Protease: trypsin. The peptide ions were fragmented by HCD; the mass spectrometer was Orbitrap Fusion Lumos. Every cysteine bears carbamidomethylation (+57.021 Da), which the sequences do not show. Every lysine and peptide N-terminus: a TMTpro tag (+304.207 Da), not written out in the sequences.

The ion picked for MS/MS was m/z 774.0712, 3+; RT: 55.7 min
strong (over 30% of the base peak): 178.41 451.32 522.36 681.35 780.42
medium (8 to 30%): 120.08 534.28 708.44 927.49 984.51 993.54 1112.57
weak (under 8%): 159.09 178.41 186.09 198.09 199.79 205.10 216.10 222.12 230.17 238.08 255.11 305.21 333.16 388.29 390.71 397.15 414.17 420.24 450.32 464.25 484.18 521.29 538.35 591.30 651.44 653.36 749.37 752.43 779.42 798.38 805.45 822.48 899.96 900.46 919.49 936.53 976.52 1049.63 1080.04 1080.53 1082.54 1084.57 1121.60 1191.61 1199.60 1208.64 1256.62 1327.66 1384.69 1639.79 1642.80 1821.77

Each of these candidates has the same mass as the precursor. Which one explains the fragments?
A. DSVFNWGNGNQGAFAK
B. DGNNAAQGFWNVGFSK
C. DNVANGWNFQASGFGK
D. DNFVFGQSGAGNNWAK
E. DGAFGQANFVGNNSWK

Pick D, DNFVFGQSGAGNNWAK.

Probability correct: 0.99
Identified fragments:
- y1, 451.32
- y2, 522.36
- y3, 708.44
- y4, 822.48
- y5, 936.53
- y6, 993.54
- y8, 1121.60
- y9, 1208.64
- b1, 420.24
- b2, 534.28
- b3, 681.35
- b4, 780.42
- b5, 927.49
- b6, 984.51
- b7, 1112.57
- b8, 1199.60
- b9, 1256.62
- b10, 1327.66
- b11, 1384.69
- y4-NH3, 805.45
- y5-NH3, 919.49
- y6-NH3, 976.52
- y9-NH3, 1191.61
- a3, 653.36
- a4, 752.43
- a7, 1084.57
- int. GQ, 186.09
- int. QS-H2O, 198.09
- int. FG, 205.10
- int. QS, 216.10
- int. FGQ, 333.16
- immonium F, 120.08
- immonium W, 159.09
- tag ion, 305.21